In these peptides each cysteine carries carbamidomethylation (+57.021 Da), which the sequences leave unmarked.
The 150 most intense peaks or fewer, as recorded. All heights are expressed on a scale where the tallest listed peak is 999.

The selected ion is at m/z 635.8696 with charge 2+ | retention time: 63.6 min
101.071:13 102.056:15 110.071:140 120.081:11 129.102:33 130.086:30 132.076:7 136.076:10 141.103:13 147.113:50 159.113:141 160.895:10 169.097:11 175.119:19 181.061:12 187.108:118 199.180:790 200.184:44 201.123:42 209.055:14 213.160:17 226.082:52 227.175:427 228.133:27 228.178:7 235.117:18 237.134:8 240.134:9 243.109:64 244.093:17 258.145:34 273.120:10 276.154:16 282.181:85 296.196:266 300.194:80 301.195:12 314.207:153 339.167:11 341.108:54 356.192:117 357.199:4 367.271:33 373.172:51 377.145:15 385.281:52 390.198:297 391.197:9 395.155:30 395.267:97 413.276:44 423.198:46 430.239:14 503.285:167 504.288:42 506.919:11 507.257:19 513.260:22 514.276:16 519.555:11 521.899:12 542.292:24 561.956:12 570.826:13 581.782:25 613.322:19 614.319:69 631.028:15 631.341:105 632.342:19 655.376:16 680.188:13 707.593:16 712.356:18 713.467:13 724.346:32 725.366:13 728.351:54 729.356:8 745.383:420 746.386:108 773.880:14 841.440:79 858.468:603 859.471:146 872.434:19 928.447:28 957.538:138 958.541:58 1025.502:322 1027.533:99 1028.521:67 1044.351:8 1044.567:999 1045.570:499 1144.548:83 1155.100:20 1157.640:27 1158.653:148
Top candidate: ILSVLNQINEK (confidence 0.99)
Modified residues: none
Molecular formula: C56H99N15O18
Error: -3.6 ppm
Backbone bonds with an ion: 9 of 10
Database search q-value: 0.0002
From protein: Male fertility factor kl5 (kl-5, Q5LJN5)
Protein's organism: Drosophila melanogaster
Measured neutral mass: 1269.725 Da
Fragment ions: [(101.071, "imm(Q)"), (102.056, "imm(E)"), (129.102, "y1-H2O"), (130.086, "y1-NH3"), (147.113, "y1"), (159.113, "SV-CO internal"), (169.097, "SV-H2O internal"), (187.108, "SV internal"), (199.180, "a2"), (200.184, "a2+i"), (201.123, "LS internal"), (213.160, "VL internal"), (226.082, "NE-H2O internal"), (227.175, "b2"), (228.133, "LN internal"), (228.178, "b2+i"), (243.109, "NQ internal"), (244.093, "NE internal"), (258.145, "y2-H2O"), (276.154, "y2"), (282.181, "LSV-H2O internal"), (296.196, "b3-H2O"), (300.194, "LSV internal"), (301.195, "LSV internal+i"), (314.207, "b3"), (356.192, "LNQ internal"), (357.199, "LNQ internal+i"), (373.172, "y3-NH3"), (385.281, "a4"), (390.198, "y3"), (395.267, "b4-H2O"), (413.276, "b4"), (503.285, "y4"), (504.288, "y4+i"), (514.276, "y9-NH3^2"), (614.319, "y5-NH3"), (631.341, "y5"), (632.342, "y5+i"), (728.351, "y6-NH3"), (729.356, "y6-NH3+i"), (745.383, "y6"), (746.386, "y6+i"), (841.440, "y7-NH3"), (858.468, "y7"), (859.471, "y7+i"), (957.538, "y8"), (958.541, "y8+i"), (1027.533, "y9-NH3"), (1044.567, "y9"), (1045.570, "y9+i")]

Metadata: The specimen is from Drosophila melanogaster. Digestion was done with trypsin. For these measurements the instrument was Q Exactive.